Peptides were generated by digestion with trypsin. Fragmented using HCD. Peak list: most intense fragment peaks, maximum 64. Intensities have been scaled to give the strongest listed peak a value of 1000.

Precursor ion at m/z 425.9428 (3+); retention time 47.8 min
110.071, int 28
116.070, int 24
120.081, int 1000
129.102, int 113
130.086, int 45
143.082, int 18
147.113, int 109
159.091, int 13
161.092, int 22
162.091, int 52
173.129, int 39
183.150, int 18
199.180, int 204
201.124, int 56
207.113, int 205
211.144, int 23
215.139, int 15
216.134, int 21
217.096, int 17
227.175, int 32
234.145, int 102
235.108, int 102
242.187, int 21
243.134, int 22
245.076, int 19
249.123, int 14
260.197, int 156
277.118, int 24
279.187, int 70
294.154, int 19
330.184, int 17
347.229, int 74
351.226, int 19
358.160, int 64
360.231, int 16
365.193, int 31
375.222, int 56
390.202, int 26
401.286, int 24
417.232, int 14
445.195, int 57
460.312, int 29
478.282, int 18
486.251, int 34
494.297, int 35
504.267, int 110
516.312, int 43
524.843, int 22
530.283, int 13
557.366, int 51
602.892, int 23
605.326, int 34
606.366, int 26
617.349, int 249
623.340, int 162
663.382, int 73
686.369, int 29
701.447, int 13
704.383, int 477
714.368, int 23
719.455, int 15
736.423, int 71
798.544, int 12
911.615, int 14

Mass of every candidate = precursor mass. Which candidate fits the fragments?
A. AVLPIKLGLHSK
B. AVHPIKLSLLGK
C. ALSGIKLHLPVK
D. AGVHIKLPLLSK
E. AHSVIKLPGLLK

Option D: AGVHIKLPLLSK.

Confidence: near certain, 99%
What each peak is:
m/z 147.113: y1
m/z 234.145: y2
m/z 347.229: y3
m/z 460.312: y4
m/z 557.366: y5
m/z 279.187: y5++
m/z 798.544: y7
m/z 524.843: y9++
m/z 602.892: y11++
m/z 365.193: b4
m/z 478.282: b5
m/z 606.366: b6
m/z 719.455: b7
m/z 360.231: b7++
m/z 129.102: y1-H2O
m/z 130.086: y1-NH3
m/z 216.134: y2-H2O
m/z 701.447: b7-H2O
m/z 351.226: b7-H2O++
m/z 110.071: immonium H